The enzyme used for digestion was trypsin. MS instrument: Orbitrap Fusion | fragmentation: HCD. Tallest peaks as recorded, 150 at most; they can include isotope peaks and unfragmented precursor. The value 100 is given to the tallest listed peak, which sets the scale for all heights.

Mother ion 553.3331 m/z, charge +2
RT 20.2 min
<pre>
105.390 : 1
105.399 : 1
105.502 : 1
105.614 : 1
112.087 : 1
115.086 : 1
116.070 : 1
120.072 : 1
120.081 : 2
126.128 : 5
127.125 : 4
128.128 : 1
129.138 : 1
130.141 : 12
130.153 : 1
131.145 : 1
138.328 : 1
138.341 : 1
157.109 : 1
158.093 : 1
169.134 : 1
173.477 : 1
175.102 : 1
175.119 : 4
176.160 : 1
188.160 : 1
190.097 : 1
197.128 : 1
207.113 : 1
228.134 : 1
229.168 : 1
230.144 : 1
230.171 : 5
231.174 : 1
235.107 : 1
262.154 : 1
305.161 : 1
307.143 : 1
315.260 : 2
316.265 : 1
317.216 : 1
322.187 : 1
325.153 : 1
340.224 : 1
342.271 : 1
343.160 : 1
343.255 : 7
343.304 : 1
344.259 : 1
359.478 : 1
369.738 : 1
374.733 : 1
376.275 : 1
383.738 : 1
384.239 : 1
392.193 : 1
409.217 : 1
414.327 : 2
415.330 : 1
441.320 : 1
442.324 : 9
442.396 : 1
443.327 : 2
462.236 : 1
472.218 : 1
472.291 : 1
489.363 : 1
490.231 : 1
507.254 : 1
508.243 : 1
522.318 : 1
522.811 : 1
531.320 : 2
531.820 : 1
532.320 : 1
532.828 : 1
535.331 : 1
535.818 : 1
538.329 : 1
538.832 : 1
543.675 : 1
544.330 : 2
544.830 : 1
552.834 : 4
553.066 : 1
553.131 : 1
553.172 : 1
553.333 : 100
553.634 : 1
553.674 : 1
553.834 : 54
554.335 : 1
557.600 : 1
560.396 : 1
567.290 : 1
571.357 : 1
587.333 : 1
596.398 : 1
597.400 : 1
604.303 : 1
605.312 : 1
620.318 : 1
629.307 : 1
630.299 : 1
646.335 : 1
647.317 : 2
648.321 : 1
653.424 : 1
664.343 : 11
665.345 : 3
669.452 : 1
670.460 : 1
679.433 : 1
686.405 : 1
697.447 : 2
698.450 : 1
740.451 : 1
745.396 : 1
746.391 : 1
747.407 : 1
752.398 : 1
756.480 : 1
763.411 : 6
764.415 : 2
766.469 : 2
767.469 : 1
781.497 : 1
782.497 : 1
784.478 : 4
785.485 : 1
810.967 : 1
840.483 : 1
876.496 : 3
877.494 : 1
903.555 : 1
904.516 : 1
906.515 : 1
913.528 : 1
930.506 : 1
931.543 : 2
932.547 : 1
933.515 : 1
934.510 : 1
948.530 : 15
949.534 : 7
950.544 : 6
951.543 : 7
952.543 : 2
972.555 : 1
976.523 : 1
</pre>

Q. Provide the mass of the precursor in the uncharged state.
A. Take the m/z, subtract 1.00728, multiply what remains by 2, and you get 1104.652 Da.

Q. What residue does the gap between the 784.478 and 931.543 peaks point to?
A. The gap amounts to 147.065; the matching residue is phenylalanine (F) at residue mass 147.068.

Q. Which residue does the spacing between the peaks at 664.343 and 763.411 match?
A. The step is 99.068; valine (V) has residue mass 99.068 and matches it.

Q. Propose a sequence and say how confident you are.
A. [TMT6plex]-LVPGTSFR (prob. 99%)

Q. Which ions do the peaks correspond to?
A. 175.119: y1 +R | 322.187: y2 +F | 409.217: y3 +S | 567.290: y5 +GT | 664.343: y6 +P | 763.411: y7 +V | 343.255: b1 +[TMT6plex]-L | 442.324: b2 +V | 596.398: b4 +PG | 697.447: b5 +T | 784.478: b6 +S | 931.543: b7 +F | 157.109: y1-H2O | 158.093: y1-NH3 | 305.161: y2-NH3 | 392.193: y3-NH3 | 646.335: y6-H2O | 647.317: y6-NH3 | 745.396: y7-H2O | 746.391: y7-NH3 | 679.433: b5-H2O | 766.469: b6-H2O | 913.528: b7-H2O | 315.260: a1 | 414.327: a2 | 669.452: a5 | 756.480: a6 | 903.555: a7 | 544.330: p-H2O^2+ | 553.333: p^2+ | 169.134: VP-CO internal | 197.128: VP internal | 207.113: SF-CO internal | 235.107: SF internal | 343.160: PGTS internal | 490.231: PGTSF internal | 112.087: imm R-NH3 | 120.081: imm F | 230.171: cleaved tag | 126.128: tag reporter | 127.125: tag reporter | 128.128: tag reporter | 129.138: tag reporter | 130.141: tag reporter | 131.145: tag reporter | 231.174: cleaved tag M+1 | 316.265: a1 M+1 | 344.259: b1 M+1 | 415.330: a2 M+1 | 443.327: b2 M+1 | 544.830: p-H2O^2+ M+1 | 553.834: p^2+ M+1 | 554.335: p^2+ M+2 | 597.400: b4 M+1 | 648.321: y6-NH3 M+1 | 665.345: y6 M+1 | 670.460: a5 M+1 | 698.450: b5 M+1 | 764.415: y7 M+1 | 767.469: b6-H2O M+1 | 785.485: b6 M+1 | 932.547: b7 M+1